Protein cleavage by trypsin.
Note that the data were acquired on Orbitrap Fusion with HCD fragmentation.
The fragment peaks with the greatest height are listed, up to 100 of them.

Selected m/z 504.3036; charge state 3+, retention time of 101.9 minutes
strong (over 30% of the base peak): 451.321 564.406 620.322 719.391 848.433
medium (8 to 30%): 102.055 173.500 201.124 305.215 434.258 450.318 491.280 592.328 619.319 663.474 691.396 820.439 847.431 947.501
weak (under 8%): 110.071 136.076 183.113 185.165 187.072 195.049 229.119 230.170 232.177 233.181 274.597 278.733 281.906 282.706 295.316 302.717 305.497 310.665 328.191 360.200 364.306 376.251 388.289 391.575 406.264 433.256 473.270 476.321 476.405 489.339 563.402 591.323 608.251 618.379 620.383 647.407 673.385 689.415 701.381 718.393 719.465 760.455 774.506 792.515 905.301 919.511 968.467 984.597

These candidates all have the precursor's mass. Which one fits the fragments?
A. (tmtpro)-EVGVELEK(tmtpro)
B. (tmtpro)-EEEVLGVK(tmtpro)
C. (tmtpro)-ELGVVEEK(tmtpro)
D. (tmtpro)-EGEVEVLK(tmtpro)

D, peptide (tmtpro)-EGEVEVLK(tmtpro).

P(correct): 0.99
Assigned peaks: y1 +K(tmtpro) 451.321, y2 +L 564.406, y2++ 282.706, y3 +V 663.474, y4 +E 792.515, b1 +(tmtpro)-E 434.258, b2 +G 491.280, b3 +E 620.322, b4 +V 719.391, b5 +E 848.433, b6 +V 947.501, y4-H2O 774.506, b2-H2O 473.270, b4-H2O 701.381, a1 406.264, a3 592.328, a4 691.396, a5 820.439, a6 919.511, GE internal 187.072, EV-CO internal 201.124, EV internal 229.119, immonium E 102.055, whole tag 305.215